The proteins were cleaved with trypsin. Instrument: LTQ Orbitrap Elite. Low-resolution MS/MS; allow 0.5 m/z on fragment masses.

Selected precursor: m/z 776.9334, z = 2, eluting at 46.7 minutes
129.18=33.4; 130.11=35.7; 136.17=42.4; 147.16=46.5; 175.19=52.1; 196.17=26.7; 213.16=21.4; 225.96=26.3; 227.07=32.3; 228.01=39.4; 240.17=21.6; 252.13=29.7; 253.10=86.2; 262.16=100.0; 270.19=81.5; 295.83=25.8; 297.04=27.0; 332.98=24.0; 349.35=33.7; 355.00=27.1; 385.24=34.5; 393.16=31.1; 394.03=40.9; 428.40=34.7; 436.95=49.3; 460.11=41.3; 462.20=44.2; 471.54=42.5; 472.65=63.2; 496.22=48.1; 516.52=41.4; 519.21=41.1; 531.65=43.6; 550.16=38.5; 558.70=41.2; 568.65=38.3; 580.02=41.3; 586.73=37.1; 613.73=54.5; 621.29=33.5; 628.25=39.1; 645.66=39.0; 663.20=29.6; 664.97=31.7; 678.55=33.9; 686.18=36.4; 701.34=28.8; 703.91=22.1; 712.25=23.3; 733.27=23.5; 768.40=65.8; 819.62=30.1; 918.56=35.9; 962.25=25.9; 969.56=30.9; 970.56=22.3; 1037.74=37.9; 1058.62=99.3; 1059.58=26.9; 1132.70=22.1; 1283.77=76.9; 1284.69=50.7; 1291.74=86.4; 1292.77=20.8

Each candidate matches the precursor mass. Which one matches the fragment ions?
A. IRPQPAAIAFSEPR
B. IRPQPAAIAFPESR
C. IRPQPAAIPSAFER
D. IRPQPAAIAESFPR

Candidate B. Match counts for b and y ions: 8 for A, 10 for B, 8 for C and 8 for D.

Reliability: 99%
Ions assigned: y1 at 175.19; y2 at 262.16; y7 at 819.62; y10 at 1058.62; y12 at 1283.77; b2 at 270.19; b9 at 918.56; b12 at 1291.74; b2-H2O at 252.13; y10 iso1 at 1059.58; y12 iso1 at 1284.69; b12 iso1 at 1292.77